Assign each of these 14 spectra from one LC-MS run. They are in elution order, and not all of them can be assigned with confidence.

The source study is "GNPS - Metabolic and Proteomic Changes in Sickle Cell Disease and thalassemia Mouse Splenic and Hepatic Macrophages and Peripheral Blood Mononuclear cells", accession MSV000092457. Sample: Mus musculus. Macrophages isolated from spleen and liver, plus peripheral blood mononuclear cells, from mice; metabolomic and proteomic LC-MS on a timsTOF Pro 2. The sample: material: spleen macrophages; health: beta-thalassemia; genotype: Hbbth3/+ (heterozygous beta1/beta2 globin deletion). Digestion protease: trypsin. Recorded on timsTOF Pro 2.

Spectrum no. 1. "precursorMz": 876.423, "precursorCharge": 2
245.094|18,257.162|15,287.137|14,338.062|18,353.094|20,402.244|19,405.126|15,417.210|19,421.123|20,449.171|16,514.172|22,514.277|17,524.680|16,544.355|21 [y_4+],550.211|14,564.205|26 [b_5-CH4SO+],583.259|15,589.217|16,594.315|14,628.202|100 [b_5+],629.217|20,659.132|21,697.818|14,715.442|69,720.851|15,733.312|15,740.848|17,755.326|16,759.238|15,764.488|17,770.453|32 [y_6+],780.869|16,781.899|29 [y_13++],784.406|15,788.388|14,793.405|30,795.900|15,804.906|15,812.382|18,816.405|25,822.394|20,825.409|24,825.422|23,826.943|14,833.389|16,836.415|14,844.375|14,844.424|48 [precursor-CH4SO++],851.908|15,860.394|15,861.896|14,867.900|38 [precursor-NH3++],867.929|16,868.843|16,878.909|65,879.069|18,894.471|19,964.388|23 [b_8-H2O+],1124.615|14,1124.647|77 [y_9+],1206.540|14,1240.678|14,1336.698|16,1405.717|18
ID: [Acetyl]-M[Oxidation]EGHDPKEPEQLRK
How sure: good, 90%
Modified residues: acetylation on the N-terminus and oxidation on M1

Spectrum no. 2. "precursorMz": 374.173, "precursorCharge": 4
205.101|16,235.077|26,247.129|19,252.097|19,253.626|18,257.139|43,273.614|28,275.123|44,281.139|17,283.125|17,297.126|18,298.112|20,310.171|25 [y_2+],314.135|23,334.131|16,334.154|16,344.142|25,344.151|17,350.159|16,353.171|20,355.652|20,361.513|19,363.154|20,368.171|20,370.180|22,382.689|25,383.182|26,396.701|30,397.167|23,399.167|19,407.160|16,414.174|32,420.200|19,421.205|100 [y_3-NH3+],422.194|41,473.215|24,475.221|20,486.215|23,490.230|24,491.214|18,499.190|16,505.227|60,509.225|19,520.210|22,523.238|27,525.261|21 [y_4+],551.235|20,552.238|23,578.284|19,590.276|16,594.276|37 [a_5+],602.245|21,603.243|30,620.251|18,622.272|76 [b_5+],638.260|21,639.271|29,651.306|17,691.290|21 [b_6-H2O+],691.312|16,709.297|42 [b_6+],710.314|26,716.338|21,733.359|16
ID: AEFHHSIM[Oxidation]SQYK
How sure: good, 90%
Modified residues: oxidation on M8

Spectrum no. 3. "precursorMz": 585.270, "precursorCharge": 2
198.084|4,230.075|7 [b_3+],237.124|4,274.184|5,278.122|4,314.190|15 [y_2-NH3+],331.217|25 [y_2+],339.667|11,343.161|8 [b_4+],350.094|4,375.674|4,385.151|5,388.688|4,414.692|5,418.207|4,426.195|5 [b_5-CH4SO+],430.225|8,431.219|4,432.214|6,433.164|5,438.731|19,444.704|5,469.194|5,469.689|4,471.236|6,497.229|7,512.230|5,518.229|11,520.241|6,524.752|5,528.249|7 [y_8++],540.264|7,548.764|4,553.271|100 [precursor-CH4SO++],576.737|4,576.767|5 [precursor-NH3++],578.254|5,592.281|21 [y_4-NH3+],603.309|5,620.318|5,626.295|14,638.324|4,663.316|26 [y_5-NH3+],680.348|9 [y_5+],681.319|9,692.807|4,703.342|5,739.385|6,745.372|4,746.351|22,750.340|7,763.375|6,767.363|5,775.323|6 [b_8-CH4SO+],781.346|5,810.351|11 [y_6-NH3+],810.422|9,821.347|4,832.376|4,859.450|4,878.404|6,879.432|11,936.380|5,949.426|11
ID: GGDLM[Oxidation]AYDRR
How sure: firm, 99%
Modified residues: oxidation on M5

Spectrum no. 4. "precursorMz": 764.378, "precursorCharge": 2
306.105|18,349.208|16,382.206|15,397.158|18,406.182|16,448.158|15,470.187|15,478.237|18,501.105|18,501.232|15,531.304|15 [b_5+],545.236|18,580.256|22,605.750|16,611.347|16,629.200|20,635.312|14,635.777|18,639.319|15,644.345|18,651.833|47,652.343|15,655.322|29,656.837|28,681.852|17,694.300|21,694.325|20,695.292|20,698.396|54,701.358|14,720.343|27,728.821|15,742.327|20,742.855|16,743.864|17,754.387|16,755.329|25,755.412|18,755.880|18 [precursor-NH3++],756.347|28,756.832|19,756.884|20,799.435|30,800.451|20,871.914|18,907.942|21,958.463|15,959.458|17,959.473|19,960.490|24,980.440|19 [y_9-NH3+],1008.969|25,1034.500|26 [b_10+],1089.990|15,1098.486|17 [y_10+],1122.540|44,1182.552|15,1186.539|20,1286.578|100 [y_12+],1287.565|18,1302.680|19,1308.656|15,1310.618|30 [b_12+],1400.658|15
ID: KITSTAESTDFEAK
How sure: good, 90%
Modified residues: none

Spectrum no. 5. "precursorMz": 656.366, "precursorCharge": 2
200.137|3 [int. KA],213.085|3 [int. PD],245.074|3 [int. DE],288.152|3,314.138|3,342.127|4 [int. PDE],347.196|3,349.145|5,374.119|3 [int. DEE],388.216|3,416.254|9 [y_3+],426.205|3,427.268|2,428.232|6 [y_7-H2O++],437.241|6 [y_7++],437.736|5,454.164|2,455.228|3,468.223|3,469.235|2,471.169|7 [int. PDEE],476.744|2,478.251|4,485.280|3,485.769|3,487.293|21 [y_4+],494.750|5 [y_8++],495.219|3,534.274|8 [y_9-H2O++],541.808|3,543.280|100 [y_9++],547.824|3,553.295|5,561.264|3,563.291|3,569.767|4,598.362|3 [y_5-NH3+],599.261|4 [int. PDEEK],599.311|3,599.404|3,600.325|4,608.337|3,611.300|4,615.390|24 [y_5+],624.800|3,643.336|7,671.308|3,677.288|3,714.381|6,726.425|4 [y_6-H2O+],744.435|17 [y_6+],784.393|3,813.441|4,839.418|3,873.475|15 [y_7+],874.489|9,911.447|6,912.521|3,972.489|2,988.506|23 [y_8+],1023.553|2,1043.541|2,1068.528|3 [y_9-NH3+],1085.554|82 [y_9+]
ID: LIPDEEKAQLR
How sure: firm, 99%
Modified residues: none

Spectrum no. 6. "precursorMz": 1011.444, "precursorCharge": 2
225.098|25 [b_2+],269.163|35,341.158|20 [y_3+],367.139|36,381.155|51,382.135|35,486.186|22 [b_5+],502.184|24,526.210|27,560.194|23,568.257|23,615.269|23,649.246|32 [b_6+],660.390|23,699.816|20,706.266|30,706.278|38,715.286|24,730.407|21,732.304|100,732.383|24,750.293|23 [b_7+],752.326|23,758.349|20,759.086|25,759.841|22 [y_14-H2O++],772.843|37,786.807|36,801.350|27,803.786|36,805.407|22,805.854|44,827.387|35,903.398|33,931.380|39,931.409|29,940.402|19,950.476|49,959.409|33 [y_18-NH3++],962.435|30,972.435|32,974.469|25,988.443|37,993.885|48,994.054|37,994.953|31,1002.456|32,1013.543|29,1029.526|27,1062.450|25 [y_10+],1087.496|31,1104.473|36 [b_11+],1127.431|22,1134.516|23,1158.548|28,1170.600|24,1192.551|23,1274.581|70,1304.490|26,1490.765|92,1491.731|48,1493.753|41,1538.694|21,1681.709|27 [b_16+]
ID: SHSSSYTPLSGSTYPEGQH
How sure: good, 90%
Modified residues: none

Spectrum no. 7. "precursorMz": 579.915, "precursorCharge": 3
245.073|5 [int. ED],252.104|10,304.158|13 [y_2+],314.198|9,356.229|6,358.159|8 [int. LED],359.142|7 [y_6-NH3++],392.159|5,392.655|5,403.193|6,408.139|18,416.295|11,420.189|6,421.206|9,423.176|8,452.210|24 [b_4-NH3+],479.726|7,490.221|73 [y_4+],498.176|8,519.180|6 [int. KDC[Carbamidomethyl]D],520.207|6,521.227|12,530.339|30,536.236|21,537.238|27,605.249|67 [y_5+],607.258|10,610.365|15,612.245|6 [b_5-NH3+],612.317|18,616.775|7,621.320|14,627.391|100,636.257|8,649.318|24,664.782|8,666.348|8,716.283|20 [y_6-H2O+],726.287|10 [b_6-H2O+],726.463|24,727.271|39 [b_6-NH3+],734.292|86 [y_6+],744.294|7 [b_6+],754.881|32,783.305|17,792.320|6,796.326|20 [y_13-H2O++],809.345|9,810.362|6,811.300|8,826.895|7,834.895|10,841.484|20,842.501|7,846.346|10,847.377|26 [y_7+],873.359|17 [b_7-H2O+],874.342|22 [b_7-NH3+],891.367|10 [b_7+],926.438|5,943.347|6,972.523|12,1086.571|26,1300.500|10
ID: QPKDC[Carbamidomethyl]DFLEDGEER
How sure: good, 90%
Modified residues: carbamidomethylation on C5

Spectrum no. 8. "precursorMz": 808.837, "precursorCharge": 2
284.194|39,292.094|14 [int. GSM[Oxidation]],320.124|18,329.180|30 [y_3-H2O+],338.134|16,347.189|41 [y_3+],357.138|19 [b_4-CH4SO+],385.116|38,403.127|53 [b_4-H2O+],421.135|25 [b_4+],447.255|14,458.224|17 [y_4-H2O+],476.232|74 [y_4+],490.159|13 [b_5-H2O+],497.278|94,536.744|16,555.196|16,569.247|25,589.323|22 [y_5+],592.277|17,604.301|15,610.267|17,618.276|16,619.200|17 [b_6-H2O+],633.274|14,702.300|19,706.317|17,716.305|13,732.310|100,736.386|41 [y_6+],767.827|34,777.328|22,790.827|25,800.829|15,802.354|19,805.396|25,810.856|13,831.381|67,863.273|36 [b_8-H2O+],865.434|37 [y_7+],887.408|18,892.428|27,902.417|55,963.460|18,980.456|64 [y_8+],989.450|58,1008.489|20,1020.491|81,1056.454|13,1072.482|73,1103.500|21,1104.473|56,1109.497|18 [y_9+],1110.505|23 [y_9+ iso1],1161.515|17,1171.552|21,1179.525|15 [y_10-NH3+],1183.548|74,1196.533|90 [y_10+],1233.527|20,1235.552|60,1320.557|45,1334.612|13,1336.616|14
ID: EGSM[Oxidation]SEDEFIEEAK
How sure: firm, 99%
Modified residues: oxidation on M4
Further peaks fit a co-eluting peptide: VALVYGQM[Oxidation]NEPPGAR (2+, m/z 809.41): b_3+ (284.194) | y_8+ (887.408) | y_10+ (1072.482) | y_11+ (1235.552) | y_12+ (1334.612)

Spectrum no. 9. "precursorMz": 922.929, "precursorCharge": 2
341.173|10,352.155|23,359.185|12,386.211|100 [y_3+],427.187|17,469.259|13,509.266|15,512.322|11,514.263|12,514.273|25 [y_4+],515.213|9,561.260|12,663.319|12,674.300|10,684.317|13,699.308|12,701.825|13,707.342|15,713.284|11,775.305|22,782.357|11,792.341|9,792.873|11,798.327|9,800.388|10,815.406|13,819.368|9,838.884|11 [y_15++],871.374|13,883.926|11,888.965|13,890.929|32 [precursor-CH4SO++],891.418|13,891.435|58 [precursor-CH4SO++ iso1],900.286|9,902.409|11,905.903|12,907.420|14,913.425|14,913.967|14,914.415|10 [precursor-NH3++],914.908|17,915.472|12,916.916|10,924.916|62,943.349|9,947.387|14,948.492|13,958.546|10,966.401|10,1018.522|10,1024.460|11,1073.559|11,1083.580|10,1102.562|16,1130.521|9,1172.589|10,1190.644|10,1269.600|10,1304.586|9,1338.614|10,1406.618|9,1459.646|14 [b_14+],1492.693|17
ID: APGGAC[Carbamidomethyl]M[Oxidation]QNAMLLQPNR
How sure: tentative, 45%
Other possibilities: APGGAC[Carbamidomethyl]MQNAM[Oxidation]LLQPNR - speculative, 15%

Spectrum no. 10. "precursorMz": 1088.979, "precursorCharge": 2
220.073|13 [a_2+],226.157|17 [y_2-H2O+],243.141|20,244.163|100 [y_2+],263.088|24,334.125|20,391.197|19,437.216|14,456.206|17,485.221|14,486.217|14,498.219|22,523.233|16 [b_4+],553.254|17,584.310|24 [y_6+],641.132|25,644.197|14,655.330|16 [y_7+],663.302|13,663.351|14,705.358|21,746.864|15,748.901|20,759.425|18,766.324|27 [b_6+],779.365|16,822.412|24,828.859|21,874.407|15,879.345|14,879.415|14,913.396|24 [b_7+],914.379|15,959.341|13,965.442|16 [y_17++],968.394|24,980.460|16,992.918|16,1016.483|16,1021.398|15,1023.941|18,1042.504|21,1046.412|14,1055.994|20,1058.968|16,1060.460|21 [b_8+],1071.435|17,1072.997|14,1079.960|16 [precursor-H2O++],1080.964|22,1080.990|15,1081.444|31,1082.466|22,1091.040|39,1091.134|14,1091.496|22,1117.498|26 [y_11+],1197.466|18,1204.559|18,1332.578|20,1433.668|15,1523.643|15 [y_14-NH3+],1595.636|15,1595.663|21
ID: SC[Carbamidomethyl]KFNEFFSQSC[Carbamidomethyl]APGADPK
How sure: good, 90%
Modified residues: carbamidomethylation on C2 and carbamidomethylation on C12

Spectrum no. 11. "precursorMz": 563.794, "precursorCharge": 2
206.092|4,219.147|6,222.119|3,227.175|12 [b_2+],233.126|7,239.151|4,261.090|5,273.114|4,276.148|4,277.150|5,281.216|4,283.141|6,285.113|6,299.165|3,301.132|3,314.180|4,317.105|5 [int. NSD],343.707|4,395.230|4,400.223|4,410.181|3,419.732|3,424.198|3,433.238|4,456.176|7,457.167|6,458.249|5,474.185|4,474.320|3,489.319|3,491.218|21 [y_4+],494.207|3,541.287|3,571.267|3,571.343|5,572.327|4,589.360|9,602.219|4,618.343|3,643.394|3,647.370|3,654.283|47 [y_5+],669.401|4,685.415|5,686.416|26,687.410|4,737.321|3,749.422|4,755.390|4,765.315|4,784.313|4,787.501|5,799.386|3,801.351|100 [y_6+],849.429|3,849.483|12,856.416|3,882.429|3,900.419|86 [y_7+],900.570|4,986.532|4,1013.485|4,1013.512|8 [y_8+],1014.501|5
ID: LLVFYNSDR
How sure: firm, 99%
Modified residues: none

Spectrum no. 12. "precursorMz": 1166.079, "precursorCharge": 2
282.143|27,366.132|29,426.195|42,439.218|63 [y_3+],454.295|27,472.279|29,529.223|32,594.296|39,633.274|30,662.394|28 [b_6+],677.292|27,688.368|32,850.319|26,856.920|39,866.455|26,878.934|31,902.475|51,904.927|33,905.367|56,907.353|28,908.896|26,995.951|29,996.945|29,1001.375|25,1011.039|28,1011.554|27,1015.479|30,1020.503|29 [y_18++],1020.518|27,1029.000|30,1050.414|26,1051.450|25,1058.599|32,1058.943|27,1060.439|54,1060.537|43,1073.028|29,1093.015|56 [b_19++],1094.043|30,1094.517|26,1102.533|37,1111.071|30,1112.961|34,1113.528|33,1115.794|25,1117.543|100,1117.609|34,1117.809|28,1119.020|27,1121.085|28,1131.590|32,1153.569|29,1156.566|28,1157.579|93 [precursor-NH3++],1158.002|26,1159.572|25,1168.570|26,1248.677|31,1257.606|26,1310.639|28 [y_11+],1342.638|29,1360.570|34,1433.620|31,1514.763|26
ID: KYGISLC[Carbamidomethyl]QAILDETKGDYEK
How sure: good, 90%
Modified residues: carbamidomethylation on C7

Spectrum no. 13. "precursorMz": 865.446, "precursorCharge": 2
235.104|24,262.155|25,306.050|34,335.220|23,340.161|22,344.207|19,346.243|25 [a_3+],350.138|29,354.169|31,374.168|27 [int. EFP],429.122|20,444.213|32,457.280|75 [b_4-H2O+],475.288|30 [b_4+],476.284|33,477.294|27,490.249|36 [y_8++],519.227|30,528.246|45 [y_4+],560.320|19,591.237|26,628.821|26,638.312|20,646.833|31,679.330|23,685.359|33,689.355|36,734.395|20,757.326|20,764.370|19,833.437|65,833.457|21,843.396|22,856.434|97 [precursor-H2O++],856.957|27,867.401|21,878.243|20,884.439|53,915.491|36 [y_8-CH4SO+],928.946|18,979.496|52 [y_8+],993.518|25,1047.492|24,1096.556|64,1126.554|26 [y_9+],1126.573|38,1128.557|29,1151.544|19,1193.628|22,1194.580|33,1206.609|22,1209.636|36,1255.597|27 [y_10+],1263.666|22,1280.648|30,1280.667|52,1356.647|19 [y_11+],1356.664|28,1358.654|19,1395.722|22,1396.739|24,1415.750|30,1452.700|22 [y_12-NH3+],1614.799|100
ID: LFITEFPKPEFM[Oxidation]SK
How sure: good, 90%
Modified residues: oxidation on M12

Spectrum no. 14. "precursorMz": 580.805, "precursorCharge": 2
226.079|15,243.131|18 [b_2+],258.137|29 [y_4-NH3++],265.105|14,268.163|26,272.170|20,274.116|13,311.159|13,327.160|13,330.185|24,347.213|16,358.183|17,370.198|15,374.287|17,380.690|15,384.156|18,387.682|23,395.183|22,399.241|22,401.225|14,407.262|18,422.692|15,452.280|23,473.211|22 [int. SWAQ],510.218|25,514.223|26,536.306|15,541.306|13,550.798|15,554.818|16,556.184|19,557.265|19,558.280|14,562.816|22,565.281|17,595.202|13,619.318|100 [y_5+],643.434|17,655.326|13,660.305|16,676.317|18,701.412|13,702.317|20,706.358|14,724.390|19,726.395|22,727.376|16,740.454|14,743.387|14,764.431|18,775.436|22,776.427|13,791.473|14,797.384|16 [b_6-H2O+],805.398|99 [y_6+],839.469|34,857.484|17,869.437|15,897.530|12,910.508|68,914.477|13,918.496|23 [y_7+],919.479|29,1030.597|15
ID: ELLWSWAQK
How sure: good, 90%
Modified residues: none